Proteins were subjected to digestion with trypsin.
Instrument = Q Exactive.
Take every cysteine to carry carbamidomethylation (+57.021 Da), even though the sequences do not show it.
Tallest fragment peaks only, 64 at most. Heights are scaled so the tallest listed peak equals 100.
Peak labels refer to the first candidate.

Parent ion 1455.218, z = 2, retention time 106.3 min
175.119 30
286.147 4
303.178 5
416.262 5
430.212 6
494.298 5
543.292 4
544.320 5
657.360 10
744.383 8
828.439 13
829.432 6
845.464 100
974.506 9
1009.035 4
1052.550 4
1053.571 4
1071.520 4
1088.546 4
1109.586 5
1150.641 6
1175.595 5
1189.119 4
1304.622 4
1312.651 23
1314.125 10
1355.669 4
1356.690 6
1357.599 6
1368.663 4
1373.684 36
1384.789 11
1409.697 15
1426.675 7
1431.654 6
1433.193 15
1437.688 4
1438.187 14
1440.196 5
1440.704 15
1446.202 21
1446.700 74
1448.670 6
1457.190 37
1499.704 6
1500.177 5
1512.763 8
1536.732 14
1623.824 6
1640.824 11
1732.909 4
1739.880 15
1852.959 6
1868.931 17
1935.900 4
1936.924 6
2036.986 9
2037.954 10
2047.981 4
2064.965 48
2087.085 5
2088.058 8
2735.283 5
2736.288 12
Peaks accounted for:
845.464,y7
1446.700,precursor-NH3 2+
2064.965,b18
1373.684,y12
175.119,y1
1312.651,y22 2+
1446.202,precursor-H2O 2+
1739.880,y15-NH3
1536.732,b13
828.439,y7-NH3
2736.288,y23-NH3
1640.824,y14-NH3
974.506,y8
1512.763,y13-NH3
1852.959,y16-NH3
829.432,y14 2+
430.212,int. PGFQ
303.178,y2
416.262,y3
2087.085,y18-NH3
1175.595,y10
544.320,y4
2735.283,b24
1189.119,y20 2+
1088.546,y9
1935.900,b17
1071.520,y9-NH3
1009.035,y17 2+
1052.550,y18 2+
286.147,y2-NH3
1368.663,y23-NH3 2+
543.292,int. PGFQL
1355.669,y12-H2O
Likeliest peptide: GVESCCLSFIVQRPTSNEPGFQLQR, confident
Modified residues: only the fixed ones; Elemental formula: C124H197N37O40S2; Precursor neutral mass: 2908.421 Da; Order not fixed by the main ion series: G1-E3, S4-C5, C6-L7, F9-V11, Q12-R13, P14-T15, P19-F21